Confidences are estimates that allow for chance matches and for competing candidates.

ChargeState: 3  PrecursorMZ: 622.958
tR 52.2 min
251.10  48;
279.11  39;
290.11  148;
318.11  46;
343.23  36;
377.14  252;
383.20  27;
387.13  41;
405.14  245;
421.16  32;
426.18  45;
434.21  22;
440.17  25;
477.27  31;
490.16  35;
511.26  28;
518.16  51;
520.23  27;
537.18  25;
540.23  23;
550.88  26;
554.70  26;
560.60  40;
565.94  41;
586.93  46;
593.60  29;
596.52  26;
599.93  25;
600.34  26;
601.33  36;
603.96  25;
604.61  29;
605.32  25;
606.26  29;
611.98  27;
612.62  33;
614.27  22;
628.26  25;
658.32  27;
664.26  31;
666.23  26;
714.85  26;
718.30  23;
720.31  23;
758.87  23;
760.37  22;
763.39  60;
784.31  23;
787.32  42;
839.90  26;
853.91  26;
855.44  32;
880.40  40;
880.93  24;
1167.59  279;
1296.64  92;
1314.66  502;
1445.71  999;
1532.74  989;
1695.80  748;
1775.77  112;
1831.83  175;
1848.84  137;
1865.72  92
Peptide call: GNYSMFFEKYEQVPK
Posterior probability: 99%
Mods: none; Molecular formula: C87H123N19O25S; Calculated mass: 1865.8658 Da; Cleavages seen: 8 of 14; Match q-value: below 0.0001; Observed mass: 1865.852 Da
Ions assigned:
- y(11), 1445.71
- y(12), 1532.74
- y(13), 1695.80
- y(10), 1314.66
- y(9), 1167.59
- b(4)-NH3, 405.14
- y(6), 763.39
- b(3)-NH3, 318.11
- int MFF, 426.18
- y(13)^3+, 565.94
- y(3), 343.23
- y(11)-NH3^2+, 714.85
- y(5), 600.34

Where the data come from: Protease: trypsin.